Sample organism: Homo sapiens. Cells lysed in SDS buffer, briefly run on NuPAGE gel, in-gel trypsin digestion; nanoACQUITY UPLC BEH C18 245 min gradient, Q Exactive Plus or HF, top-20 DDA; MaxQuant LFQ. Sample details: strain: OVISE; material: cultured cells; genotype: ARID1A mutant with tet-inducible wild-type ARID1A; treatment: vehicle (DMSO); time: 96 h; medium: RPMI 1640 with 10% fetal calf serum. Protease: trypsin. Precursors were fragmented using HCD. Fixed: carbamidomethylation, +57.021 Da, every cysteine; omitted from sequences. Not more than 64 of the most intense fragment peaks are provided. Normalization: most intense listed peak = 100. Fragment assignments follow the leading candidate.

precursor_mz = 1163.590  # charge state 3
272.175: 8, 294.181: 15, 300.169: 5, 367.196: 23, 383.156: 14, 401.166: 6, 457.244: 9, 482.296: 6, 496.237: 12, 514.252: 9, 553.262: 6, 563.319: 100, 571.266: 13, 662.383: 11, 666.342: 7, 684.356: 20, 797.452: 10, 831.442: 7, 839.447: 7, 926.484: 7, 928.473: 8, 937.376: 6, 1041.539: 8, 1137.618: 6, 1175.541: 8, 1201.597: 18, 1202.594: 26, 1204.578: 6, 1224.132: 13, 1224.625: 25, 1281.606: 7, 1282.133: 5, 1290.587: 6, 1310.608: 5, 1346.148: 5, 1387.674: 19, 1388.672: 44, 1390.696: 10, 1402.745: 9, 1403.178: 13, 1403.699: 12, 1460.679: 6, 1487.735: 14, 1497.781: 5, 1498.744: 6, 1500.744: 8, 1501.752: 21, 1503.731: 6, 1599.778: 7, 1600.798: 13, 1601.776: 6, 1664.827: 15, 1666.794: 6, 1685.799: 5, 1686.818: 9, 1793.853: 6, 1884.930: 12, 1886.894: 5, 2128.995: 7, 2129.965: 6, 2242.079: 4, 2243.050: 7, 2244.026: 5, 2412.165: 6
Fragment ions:
367.20,y3 +YGK
563.32,y5 +PV
662.38,y6 +V
1137.62,y10
1224.13,y22^2
1346.15,y24^2 +ED
1487.74,y27^2 +GLL
401.17,b4
514.25,b5 +L
571.27,b6 +G
684.36,b7 +L
797.45,b8 +L
926.48,b9 +E
1666.79,y15-NH3
383.16,b4-H2O
496.24,b5-H2O
553.26,b6-H2O
666.34,b7-H2O
482.30,int. PTLGL
1224.63,y22^2 M+1
Putative IDs:
- SDPTLGLLEDPAERPVNSWASDFNTLVPVYGK with an M+1 precursor	probable
- SDPTLGLLEDPAERPVN[Deamidated]SWASDFNTLVPVYGK	unlikely
A deamidated peptide is hard to tell from a heavier isotope of the unmodified one.
Modified residues: none
Calculated mass: 3486.7307 Da
Matched intensity: 42%
Bond coverage: 11 of 31
From protein: AP-4 complex subunit beta-1 (AP4B1, Q9Y6B7)
Measured neutral mass: 3487.748 Da (M+1 peak)
Residues whose order the peaks leave open: S1-T4, P11-D22, F23-L26, P28-V29, Y30-K32